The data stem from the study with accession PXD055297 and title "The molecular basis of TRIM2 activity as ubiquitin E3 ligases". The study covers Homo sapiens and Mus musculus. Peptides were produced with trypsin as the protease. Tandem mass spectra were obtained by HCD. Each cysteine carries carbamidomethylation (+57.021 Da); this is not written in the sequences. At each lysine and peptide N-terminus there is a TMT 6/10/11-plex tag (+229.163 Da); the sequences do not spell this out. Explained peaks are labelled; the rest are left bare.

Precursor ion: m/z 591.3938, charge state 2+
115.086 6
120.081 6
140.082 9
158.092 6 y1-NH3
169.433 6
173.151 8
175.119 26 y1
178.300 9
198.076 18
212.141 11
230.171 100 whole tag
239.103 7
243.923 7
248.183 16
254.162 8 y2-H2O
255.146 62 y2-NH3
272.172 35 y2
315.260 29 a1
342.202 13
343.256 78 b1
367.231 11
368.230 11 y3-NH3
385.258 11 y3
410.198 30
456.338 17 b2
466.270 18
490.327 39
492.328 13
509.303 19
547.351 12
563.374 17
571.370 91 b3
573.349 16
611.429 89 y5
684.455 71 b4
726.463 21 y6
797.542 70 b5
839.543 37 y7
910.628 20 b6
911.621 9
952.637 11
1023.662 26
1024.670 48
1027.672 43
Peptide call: IIDLIIPR [0.99]
Mods: only the fixed ones
Chemical formula: C53[13C]4H101N12[15N]O13
Calculated monoisotopic mass: 1180.7746 Da
Intensity explained: 65%
Cleavages seen: 7 of 7
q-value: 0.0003
Species: Mus musculus
Measured neutral mass: 1180.773 Da